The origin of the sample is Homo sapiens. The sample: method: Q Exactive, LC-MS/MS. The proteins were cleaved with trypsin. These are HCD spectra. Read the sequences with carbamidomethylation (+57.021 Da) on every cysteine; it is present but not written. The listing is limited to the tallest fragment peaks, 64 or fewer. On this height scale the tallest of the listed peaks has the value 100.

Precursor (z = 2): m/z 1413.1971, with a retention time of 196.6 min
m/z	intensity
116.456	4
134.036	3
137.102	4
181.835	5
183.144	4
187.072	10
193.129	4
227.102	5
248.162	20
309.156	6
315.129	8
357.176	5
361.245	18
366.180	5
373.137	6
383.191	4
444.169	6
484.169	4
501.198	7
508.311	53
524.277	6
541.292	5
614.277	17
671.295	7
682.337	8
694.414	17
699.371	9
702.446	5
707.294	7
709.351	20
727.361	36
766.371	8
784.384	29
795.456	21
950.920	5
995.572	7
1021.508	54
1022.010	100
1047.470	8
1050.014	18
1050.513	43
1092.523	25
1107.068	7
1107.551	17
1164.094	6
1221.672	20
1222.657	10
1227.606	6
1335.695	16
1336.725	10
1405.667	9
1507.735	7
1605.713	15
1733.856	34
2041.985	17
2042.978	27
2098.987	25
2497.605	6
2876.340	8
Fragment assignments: 248.162 y2 +TK, 361.245 y3 +I, 508.311 y4 +F, 694.414 y6 +SV, 795.456 y7 +T, 995.572 y9 +SI, 1221.672 y11 +PE, 1335.695 y12 +N, 1507.735 y14 +GD, 1733.856 y16 +PE, 2041.985 y19 +PPN, 1021.508 y19 2+, 1050.014 y20 2+ +G, 187.072 b2 +GE, 373.137 b4 +GE, 501.198 b5 +Q, 614.277 b6 +L, 727.361 b7 +L, 784.384 b8 +G, 1092.523 b11 +PPN, 484.169 b5-NH3, 709.351 b7-H2O, 766.371 b8-H2O, 699.371 a7, 227.102 int. PE, 309.156 int. PPN, 315.129 int. GEQ, 366.180 int. GPPN, 444.169 int. EGEQ, 1022.010 y19 2+ iso1, 1050.513 y20 2+ iso1, 2042.978 y19 iso1
Potential peptides:
  GEGEQLLGPPNPEGDNPESITSVFITK	99%
Modified residues: none; Calculated mass: 2824.3767 Da; Precursor mass error: +1.0 ppm; Intensity explained: 77%; Bonds covered: 16 of 26; Protein: Transformation/transcription domain-associated protein (TRRAP, Q9Y4A5); Protein positions: 1788-1814; Protein's organism: Homo sapiens